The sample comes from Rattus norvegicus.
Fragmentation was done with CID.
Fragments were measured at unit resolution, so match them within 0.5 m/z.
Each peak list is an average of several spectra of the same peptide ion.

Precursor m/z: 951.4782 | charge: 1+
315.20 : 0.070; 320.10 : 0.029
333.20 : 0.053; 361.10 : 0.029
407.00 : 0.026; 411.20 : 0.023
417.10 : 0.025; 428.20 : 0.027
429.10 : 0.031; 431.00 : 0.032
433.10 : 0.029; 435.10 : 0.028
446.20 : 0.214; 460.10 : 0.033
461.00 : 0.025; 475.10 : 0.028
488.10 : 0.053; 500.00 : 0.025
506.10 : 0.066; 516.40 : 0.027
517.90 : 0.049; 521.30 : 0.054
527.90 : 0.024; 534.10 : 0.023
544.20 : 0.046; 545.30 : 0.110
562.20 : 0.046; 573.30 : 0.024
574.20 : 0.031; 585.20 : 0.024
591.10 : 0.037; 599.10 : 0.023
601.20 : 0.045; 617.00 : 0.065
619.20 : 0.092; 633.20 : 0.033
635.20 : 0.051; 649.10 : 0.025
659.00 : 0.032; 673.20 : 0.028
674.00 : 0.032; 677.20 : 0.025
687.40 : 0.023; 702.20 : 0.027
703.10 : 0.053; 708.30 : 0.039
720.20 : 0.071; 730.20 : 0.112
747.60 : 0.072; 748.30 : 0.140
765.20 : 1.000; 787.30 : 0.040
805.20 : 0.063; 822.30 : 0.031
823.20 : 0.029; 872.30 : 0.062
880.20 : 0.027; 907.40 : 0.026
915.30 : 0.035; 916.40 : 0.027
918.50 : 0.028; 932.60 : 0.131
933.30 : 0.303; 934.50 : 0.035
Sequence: ADGYVLEGK, probability 99%
Chemical formula: C42H66N10O15
Matched intensity: 47%
Backbone bonds with an ion: 5 of 8
Organism: Rattus norvegicus
Stretches of unproven order: A1-D2, G3-Y4, G8-K9
Peak assignments: y4 at 446.20; y5 at 545.30; y7 at 765.20; b6 at 619.20; b7 at 748.30; b7-H2O at 730.20; parent-H2O at 933.30